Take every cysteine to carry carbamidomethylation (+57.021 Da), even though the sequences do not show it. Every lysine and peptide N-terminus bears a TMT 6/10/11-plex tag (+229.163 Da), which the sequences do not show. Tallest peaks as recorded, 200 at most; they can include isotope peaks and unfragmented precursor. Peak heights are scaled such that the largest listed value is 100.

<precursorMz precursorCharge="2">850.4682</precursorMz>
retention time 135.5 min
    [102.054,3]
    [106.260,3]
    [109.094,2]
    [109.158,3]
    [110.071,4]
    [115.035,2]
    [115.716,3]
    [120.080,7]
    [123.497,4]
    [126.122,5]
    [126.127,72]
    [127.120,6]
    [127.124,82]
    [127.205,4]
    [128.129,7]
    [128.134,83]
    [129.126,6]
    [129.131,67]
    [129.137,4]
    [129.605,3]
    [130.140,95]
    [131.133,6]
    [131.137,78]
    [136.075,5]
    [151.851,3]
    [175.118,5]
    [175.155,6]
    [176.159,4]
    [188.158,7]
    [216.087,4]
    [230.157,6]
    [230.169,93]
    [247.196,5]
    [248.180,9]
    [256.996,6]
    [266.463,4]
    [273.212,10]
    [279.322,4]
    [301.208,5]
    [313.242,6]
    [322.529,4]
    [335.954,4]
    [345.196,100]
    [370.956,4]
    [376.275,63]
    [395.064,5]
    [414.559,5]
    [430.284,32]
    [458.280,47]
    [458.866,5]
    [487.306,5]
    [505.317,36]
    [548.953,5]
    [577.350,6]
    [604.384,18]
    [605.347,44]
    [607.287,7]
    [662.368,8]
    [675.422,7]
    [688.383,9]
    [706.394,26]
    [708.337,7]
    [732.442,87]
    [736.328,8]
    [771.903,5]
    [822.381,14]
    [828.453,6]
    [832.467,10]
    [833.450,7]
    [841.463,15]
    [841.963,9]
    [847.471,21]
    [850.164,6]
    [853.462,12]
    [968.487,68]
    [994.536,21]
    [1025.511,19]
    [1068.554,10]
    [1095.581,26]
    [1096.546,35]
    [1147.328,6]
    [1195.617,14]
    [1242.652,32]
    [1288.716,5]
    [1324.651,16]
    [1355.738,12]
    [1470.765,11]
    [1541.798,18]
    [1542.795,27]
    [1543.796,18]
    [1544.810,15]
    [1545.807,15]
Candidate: DIFTFDGAVEK
Conf.: near certain, 99%
Mods: only the fixed ones
Calculated mass: 1698.9234 Da
Precursor mass error: -0.9 ppm
Intensity explained: 80%
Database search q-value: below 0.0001
Protein's organism: Felis catus
Order not shown by the fragments: none
Peak annotations: [(102.05, "E immonium"), (120.08, "F immonium"), (126.12, "tag reporter"), (126.13, "tag reporter"), (127.12, "tag reporter"), (127.12, "tag reporter"), (128.13, "tag reporter"), (128.13, "tag reporter"), (129.13, "tag reporter"), (129.13, "tag reporter"), (129.14, "tag reporter"), (130.14, "tag reporter"), (131.13, "tag reporter"), (131.14, "tag reporter"), (230.17, "tag ion"), (345.20, "b1"), (376.28, "y1"), (430.28, "a2"), (458.28, "b2"), (487.31, "y2-H2O"), (505.32, "y2"), (577.35, "a3"), (604.38, "y3"), (605.35, "b3"), (675.42, "y4"), (688.38, "b4-H2O"), (706.39, "b4"), (732.44, "y5"), (841.46, "precursor-H2O++"), (841.96, "precursor-H2O++ 13C"), (847.47, "y6"), (853.46, "b5"), (968.49, "b6"), (994.54, "y7"), (1025.51, "b7"), (1068.55, "a8"), (1095.58, "y8"), (1096.55, "b8"), (1195.62, "b9"), (1242.65, "y9"), (1324.65, "b10"), (1355.74, "y10")]

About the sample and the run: Sample organism: Felis catus. Sample details: material: kidney cortex. Digestion: trypsin. Instrument | Orbitrap Fusion Lumos.